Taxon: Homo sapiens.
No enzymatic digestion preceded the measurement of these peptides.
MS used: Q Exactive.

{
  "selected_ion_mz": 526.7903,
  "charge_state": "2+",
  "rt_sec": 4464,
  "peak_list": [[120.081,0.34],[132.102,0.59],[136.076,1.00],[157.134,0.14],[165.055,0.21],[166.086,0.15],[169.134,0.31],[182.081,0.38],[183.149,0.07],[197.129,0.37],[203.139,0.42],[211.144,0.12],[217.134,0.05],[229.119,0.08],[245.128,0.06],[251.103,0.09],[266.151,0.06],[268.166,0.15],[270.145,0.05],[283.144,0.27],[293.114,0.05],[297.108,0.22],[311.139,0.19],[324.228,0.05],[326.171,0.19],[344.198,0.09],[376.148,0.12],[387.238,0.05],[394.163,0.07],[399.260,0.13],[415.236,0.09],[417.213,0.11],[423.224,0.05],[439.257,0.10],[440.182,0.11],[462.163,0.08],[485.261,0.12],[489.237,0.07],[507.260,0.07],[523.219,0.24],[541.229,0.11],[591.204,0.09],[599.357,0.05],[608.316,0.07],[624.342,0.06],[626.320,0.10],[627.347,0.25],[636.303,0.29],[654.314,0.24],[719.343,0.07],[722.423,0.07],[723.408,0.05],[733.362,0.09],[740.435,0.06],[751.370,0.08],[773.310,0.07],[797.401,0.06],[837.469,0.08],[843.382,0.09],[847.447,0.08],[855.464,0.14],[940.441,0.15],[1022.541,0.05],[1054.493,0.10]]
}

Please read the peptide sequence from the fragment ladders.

Precursor: m/z 526.7903; charge: 2+; neutral mass: 1051.566 Da.

Take water plus a proton (19.018) as the start and read the y series from the C-terminus:
y1 132.102: +113.084 = L/I
y2 203.139: +71.037 = A
y4 399.260: +196.121 = a gap consistent with P + V
MH+ minus the last y ion: 653.31 = a gap (residues unknown)

Reading from the N-terminal end, the b series starts at a proton (1.007):
b2 311.139: +310.132 = a gap consistent with F + Y
b3 440.182: +129.043 = E
b4 541.229: +101.047 = T
b5 654.314: +113.085 = L/I
b6 751.370: +97.056 = P
Subtract the last b ion from the whole peptide (MH+, less water): 283.19 = a gap (residues unknown)

Joining the ladders at b 751.370 and y 203.139: 99.07 = V

Partial sequence: (310.132 Da)ETLPVAL. Mass does not tell L from I, so L stands for either.

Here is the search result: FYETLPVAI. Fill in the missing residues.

FY accounts for the 310.132 gap (calc. 310.132).
Its calculated mass is 1051.559 Da, and the precursor gives 1051.566.

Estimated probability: 0.99
Identified fragments: 132.102 (y1); 203.139 (y2); 399.260 (y4); 311.139 (b2); 440.182 (b3); 541.229 (b4); 654.314 (b5); 751.370 (b6); 523.219 (b4-18); 636.303 (b5-18); 733.362 (b6-18); 283.144 (a2); 626.320 (a5); 169.134 (internal-PV-28); 183.149 (internal-LP-28); 197.129 (internal-PV); 211.144 (internal-LP); 268.166 (internal-PVA); 293.114 (internal-YE); 376.148 (internal-YET-18); 394.163 (internal-YET); 120.081 (Imm-F); 136.076 (Imm-Y)